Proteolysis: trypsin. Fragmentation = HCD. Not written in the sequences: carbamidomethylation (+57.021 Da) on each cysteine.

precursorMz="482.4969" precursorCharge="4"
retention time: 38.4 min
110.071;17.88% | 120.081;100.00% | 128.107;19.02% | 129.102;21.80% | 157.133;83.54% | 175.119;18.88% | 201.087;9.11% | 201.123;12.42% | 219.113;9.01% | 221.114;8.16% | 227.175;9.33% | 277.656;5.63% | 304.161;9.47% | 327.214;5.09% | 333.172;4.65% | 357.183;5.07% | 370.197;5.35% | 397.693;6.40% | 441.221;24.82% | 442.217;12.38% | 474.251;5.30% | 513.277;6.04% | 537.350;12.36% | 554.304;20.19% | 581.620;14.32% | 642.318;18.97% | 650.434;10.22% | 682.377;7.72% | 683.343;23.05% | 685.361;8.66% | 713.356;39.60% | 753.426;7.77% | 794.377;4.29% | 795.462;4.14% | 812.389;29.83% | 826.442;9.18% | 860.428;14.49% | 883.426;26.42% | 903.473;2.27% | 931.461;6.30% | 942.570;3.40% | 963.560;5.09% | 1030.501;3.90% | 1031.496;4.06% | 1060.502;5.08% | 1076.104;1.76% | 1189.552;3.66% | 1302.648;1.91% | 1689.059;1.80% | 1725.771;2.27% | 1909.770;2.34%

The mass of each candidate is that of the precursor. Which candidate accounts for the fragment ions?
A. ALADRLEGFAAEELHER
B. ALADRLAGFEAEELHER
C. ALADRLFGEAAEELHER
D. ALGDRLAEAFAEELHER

Which one? D, ALGDRLAEAFAEELHER.

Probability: 0.99
Marked peaks: y1 = 175.12 | y2 = 304.16 | y3 = 441.22 | y3(2+) = 221.11 | y4 = 554.30 | y4(2+) = 277.66 | y5 = 683.34 | y6 = 812.39 | y7 = 883.43 | y7(2+) = 442.22 | y8 = 1030.50 | y15(3+) = 581.62 | b5 = 513.28 | b8 = 826.44 | y5-H2O(2+) = 333.17 | y6-H2O = 794.38 | y6-H2O(2+) = 397.69 | a2 = 157.13 | AE internal = 201.09 | AF internal = 219.11 | imm H = 110.07 | imm F = 120.08 | y8 13C = 1031.50